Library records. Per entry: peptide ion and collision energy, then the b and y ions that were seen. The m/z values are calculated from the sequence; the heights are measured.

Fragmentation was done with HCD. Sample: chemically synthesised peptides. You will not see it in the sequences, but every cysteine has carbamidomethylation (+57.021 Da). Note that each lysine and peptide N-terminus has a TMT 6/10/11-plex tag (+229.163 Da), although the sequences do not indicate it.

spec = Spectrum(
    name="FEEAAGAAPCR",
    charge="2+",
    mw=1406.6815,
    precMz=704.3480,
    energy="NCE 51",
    ions=[
    (175.1190, 9701, "y1"),
    (335.1496, 900, "y2"),
    (377.2386, 5097, "b1"),
    (432.2024, 2900, "y3"),
    (503.2395, 1400, "y4"),
    (506.2812, 7099, "b2"),
    (574.2766, 500, "y5"),
    (631.2980, 1000, "y6"),
    (635.3238, 9999, "b3"),
    (702.3351, 700, "y7"),
    (706.3609, 8300, "b4"),
    (773.3723, 900, "y8"),
    (777.3980, 4299, "b5"),
    (834.4195, 5600, "b6"),
    (902.4149, 300, "y9"),
    (905.4566, 700, "b7")
]
)

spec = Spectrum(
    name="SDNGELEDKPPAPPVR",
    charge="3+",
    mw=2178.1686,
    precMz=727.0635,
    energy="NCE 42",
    ions=[
    (175.1190, 8598, "y1"),
    (234.6501, 300, "y4++"),
    (274.1874, 300, "y2"),
    (317.2022, 2300, "b1"),
    (318.6950, 200, "y6++"),
    (367.2214, 300, "y7++"),
    (371.2401, 1200, "y3"),
    (432.2292, 7402, "b2"),
    (468.2929, 7797, "y4"),
    (539.3300, 1300, "y5"),
    (545.8503, 8100, "y8++"),
    (546.2721, 1800, "b3"),
    (603.2936, 2500, "b4"),
    (636.3828, 4399, "y6"),
    (667.8851, 300, "y10++"),
    (723.8774, 5000, "b9++"),
    (732.3362, 7699, "b5"),
    (733.4355, 9999, "y7"),
    (772.4039, 2099, "b10++"),
    (820.9302, 400, "b11++"),
    (845.4202, 1999, "b6"),
    (856.4488, 1400, "b12++"),
    (874.4807, 400, "y14++"),
    (974.4628, 1800, "b7"),
    (1089.4897, 7201, "b8"),
    (1090.6935, 800, "y8"),
    (1205.7203, 400, "y9"),
    (1334.7629, 400, "y10")
]
)

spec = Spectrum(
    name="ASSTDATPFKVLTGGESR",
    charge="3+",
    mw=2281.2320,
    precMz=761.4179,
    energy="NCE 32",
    ions=[
    (175.1190, 1999, "y1"),
    (262.1510, 9999, "y2"),
    (301.2073, 2400, "b1"),
    (388.2393, 900, "b2"),
    (448.2150, 300, "y4"),
    (475.2714, 500, "b3"),
    (505.2365, 1000, "y5"),
    (576.3190, 400, "b4"),
    (588.3509, 400, "y9++"),
    (606.2842, 1100, "y6"),
    (691.3460, 6699, "b5"),
    (710.4115, 4599, "y11++"),
    (719.3682, 1400, "y7"),
    (732.9086, 2700, "b10++"),
    (782.4427, 1800, "b11++"),
    (796.4539, 4499, "y13++"),
    (818.4366, 1100, "y8"),
    (838.9848, 1200, "b12++"),
    (853.9673, 200, "y14++"),
    (863.4308, 2199, "b7"),
    (889.5087, 500, "b13++"),
    (918.0194, 200, "b14++"),
    (946.5301, 200, "b15++"),
    (948.0072, 300, "y16++"),
    (991.5233, 500, "y17++"),
    (1011.0514, 1500, "b16++"),
    (1054.5674, 800, "b17++"),
    (1419.8157, 200, "y11")
]
)

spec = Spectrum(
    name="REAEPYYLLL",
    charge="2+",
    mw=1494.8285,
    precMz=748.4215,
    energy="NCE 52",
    ions=[
    (132.1019, 400, "y1"),
    (245.1860, 500, "y2"),
    (386.2713, 1999, "b1"),
    (406.7268, 9999, "b5++"),
    (488.2585, 700, "b6++"),
    (515.3139, 1200, "b2"),
    (586.3510, 1200, "b3"),
    (715.3936, 3200, "b4"),
    (812.4464, 600, "b5"),
    (975.5097, 500, "b6"),
    (1110.5718, 1300, "y9")
]
)

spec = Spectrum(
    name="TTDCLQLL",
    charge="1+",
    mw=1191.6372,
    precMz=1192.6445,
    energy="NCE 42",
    ions=[
    (132.1019, 100, "y1"),
    (331.2179, 2600, "b1"),
    (432.2656, 1200, "b2"),
    (547.2925, 9999, "b3"),
    (707.3232, 3501, "b4"),
    (820.4072, 700, "b5"),
    (948.4658, 300, "b6")
]
)

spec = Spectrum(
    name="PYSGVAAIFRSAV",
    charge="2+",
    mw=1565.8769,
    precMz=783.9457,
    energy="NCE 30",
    ions=[
    (432.2565, 800, "y4"),
    (490.2863, 3300, "b2"),
    (577.3184, 3401, "b3"),
    (579.3250, 1000, "y5"),
    (634.3398, 1800, "b4"),
    (646.3716, 9999, "b10++"),
    (689.8876, 3000, "b11++"),
    (692.4090, 800, "y6"),
    (725.4062, 5200, "b12++"),
    (733.4082, 3701, "b5"),
    (763.4461, 1999, "y7"),
    (804.4453, 3701, "b6"),
    (834.4832, 3401, "y8"),
    (875.4824, 6601, "b7"),
    (933.5516, 800, "y9"),
    (988.5665, 4399, "b8"),
    (990.5731, 3000, "y10"),
    (1077.6051, 4199, "y11"),
    (1135.6349, 1400, "b9"),
    (1240.6685, 2199, "y12")
]
)

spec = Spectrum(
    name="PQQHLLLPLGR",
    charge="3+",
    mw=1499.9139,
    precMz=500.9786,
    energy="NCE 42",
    ions=[
    (175.1190, 2812, "y1"),
    (221.6423, 625, "y4++"),
    (232.1404, 781, "y2"),
    (345.2245, 781, "y3"),
    (360.7032, 7031, "b4++"),
    (417.2452, 1562, "b5++"),
    (442.2773, 7031, "y4"),
    (455.2816, 5468, "b2"),
    (459.7978, 156, "y8++"),
    (473.7872, 469, "b6++"),
    (555.3613, 5468, "y5"),
    (583.3401, 9999, "b3"),
    (668.4454, 3750, "y6"),
    (720.3990, 2187, "b4"),
    (781.5294, 1406, "y7"),
    (918.5883, 156, "y8")
]
)

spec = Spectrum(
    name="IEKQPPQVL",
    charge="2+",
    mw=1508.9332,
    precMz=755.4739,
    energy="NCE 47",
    ions=[
    (132.1019, 1100, "y1"),
    (231.1703, 1500, "y2"),
    (343.2543, 5000, "b1"),
    (359.2289, 200, "y3"),
    (456.2816, 1500, "y4"),
    (472.2969, 6498, "b2"),
    (479.3103, 9999, "b4++"),
    (527.8367, 2099, "b5++"),
    (553.3344, 3200, "y5"),
    (576.3631, 400, "b6++"),
    (640.3923, 700, "b7++"),
    (829.5547, 1300, "b3"),
    (957.6133, 800, "b4")
]
)

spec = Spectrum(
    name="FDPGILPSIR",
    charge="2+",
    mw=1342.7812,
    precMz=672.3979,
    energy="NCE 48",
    ions=[
    (175.1190, 6498, "y1"),
    (288.2030, 1000, "y2"),
    (375.2350, 300, "y3"),
    (377.2386, 3200, "b1"),
    (378.2423, 300, "y7++"),
    (472.2878, 2800, "y4"),
    (492.2656, 9999, "b2"),
    (585.3719, 600, "y5"),
    (589.3184, 400, "b3"),
    (646.3398, 4799, "b4"),
    (698.4559, 100, "y6"),
    (755.4774, 300, "y7"),
    (759.4238, 1999, "b5"),
    (852.5302, 7299, "y8"),
    (872.5079, 400, "b6")
]
)